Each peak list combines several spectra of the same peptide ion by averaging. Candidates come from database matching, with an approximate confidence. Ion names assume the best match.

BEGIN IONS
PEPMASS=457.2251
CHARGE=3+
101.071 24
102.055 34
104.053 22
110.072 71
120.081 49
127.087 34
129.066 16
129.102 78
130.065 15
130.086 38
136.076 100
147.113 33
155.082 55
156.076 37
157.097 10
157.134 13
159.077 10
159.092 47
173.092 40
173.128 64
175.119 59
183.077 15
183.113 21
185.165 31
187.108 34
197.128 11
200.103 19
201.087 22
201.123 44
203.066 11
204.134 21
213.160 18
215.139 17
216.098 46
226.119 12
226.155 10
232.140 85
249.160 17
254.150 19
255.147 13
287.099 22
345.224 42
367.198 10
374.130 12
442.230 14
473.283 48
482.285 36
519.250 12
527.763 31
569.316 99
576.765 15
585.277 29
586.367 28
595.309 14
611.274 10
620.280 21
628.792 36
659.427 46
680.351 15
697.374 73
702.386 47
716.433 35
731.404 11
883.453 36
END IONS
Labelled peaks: [(175.119, "y(1)"), (232.140, "y(2)"), (345.224, "y(3)"), (482.285, "y(4)"), (569.316, "y(5)"), (697.374, "y(6)"), (883.453, "y(7)"), (442.230, "y(7)++"), (527.763, "y(9)++"), (585.277, "y(10)++"), (628.792, "y(11)++"), (201.123, "b(2)"), (680.351, "y(6)-NH3"), (519.250, "y(9)-NH3++"), (576.765, "y(10)-NH3++"), (620.280, "y(11)-NH3++"), (183.113, "b(2)-H2O"), (173.128, "a(2)"), (203.066, "SN(+0.98) internal"), (216.098, "QS internal"), (287.099, "N(+0.98)GN internal"), (374.130, "SN(+0.98)GN internal"), (101.071, "immonium Q"), (110.072, "immonium H"), (159.092, "immonium W")]
Rank 1: ISN(+0.98)GNWQSHIGR
Probability: 95%
Share of listed intensity explained: 47%
Backbone bonds with an ion: 10 of 11
Source protein: Bifunctional protein PutA (putA, P09546)
Location: 189-200
Species: Escherichia coli

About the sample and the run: Derived from Escherichia coli. Fragmentation method: HCD.